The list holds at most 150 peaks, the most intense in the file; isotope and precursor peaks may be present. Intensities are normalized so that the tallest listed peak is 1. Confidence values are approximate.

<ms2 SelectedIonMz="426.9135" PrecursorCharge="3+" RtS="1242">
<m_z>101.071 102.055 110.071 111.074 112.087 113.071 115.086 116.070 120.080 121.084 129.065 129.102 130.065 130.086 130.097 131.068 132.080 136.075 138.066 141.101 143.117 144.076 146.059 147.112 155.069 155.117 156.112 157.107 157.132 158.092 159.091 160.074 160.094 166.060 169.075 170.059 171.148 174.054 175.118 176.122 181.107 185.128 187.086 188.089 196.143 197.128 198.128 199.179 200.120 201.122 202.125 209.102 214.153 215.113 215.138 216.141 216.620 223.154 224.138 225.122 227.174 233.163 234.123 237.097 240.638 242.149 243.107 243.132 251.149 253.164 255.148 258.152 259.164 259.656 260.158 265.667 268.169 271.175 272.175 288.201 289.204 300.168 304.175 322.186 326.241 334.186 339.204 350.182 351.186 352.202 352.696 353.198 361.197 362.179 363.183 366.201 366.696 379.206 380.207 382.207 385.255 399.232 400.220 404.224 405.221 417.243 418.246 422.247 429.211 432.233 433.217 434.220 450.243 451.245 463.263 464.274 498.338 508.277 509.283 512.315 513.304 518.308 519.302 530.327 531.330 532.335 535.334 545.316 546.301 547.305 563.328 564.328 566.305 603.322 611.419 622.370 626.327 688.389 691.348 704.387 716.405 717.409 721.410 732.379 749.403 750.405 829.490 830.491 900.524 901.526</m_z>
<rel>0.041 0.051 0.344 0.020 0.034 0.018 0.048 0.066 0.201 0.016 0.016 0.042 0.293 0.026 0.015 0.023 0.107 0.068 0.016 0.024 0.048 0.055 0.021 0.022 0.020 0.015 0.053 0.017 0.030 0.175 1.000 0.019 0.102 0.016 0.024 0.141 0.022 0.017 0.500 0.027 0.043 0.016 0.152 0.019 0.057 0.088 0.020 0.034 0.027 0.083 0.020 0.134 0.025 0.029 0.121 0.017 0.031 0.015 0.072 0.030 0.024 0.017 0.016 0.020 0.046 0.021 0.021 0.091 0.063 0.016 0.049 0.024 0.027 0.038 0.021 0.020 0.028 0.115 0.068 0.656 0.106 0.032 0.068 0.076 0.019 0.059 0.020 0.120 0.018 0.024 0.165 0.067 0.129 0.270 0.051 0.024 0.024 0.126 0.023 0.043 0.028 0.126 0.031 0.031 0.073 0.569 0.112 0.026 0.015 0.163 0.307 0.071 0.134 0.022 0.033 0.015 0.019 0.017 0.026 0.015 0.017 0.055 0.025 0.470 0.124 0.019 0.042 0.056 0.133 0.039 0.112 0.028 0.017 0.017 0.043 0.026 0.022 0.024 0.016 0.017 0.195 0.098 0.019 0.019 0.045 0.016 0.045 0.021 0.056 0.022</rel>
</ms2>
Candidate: QLHALWLELR
Confidence: 0.99
Molecular formula: C60H95N17O14
Precursor error: -4.5 ppm
Intensity explained: 70%
Measured neutral mass: 1277.719 Da
Residues the ladder does not order: Q1-L2
Annotated peaks:
* 101.07 = a1
* 102.06 = E immonium
* 110.07 = H immonium
* 111.07 = H immonium M+1
* 112.09 = R-NH3 immonium
* 157.11 = y1-H2O
* 157.13 = internal AL-CO
* 158.09 = y1-NH3
* 159.09 = W immonium
* 160.09 = W immonium M+1
* 175.12 = y1
* 176.12 = y1 M+1
* 181.11 = internal HA-CO
* 185.13 = internal AL
* 200.12 = y3-H2O 2+
* 209.10 = internal HA
* 214.15 = a2
* 215.14 = internal LE-CO
* 216.14 = internal LE-CO M+1
* 216.62 = b4-H2O 2+
* 223.15 = internal LH-CO
* 224.14 = b2-H2O
* 225.12 = b2-NH3
* 242.15 = b2
* 243.13 = internal LE
* 251.15 = internal LH
* 265.67 = y4 2+
* 271.18 = y2-NH3
* 272.18 = internal LW-CO
* 288.20 = y2
* 289.20 = y2 M+1
* 300.17 = internal LW
* 322.19 = internal LHA
* 361.20 = b3-H2O
* 362.18 = b3-NH3
* 363.18 = b3-NH3 M+1
* 366.20 = b6-H2O 2+
* 366.70 = b6-NH3 2+
* 379.21 = b3
* 380.21 = b3 M+1
* 399.23 = y3-H2O
* 400.22 = y3-NH3
* 417.24 = y3
* 418.25 = y3 M+1
* 422.25 = a4
* 429.21 = internal WLE
* 432.23 = b4-H2O
* 433.22 = b4-NH3
* 434.22 = b4-NH3 M+1
* 450.24 = b4
* 451.25 = b4 M+1
* 512.32 = y4-H2O
* 513.30 = y4-NH3
* 530.33 = y4
* 531.33 = y4 M+1
* 532.34 = y4 M+2
* 535.33 = a5
* 545.32 = b5-H2O
* 546.30 = b5-NH3
* 547.31 = b5-NH3 M+1
* 563.33 = b5
* 564.33 = b5 M+1
* 716.41 = y5
* 717.41 = y5 M+1
* 721.41 = a6
* 732.38 = b6-NH3
* 749.40 = b6
* 750.41 = b6 M+1
* 829.49 = y6
* 830.49 = y6 M+1
* 900.52 = y7
* 901.53 = y7 M+1

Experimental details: The digesting enzyme was trypsin. The mass spectrometer used was Q Exactive HF, with HCD as the fragmentation method.